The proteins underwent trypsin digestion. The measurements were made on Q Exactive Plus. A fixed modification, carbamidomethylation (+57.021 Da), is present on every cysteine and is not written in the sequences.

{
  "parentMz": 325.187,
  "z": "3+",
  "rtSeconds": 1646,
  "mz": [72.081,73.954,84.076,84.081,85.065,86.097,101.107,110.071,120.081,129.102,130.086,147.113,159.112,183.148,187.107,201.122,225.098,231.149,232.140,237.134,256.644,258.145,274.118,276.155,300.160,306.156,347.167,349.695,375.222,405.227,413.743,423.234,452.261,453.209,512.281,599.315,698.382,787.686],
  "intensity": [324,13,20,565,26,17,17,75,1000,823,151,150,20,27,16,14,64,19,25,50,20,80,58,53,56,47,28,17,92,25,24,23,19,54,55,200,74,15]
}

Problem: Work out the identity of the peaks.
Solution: y1 (147.113), y2 (276.155), y3 (375.222), y4 (512.281), y4^2+ (256.644), y5 (599.315), y5^2+ (300.160), y6 (698.382), y6^2+ (349.695), y7^2+ (413.743), y1-18 (129.102), y1-17 (130.086), y2-18 (258.145), int(VS-28) (159.112), int(VS) (187.107), int(SH) (225.098), int(HV) (237.134), int(VSHV) (423.234), int(KVSH) (452.261), int(SHVE) (453.209), immonium V (72.081), immonium K-17 (84.081), immonium K (101.107), immonium H (110.071), immonium F (120.081)

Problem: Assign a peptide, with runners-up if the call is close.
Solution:
* FKVSHVEK 99%

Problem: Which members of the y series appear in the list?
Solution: y1, y2, y3, y4, y5, y6 and y7.

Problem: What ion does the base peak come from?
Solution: The peak at m/z 120.081 is assigned to immonium F, which represents the immonium ion of phenylalanine.

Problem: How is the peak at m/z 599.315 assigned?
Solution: m/z 599.315 is identified as y5, representing the last 5 residues (SHVEK), charge 1+.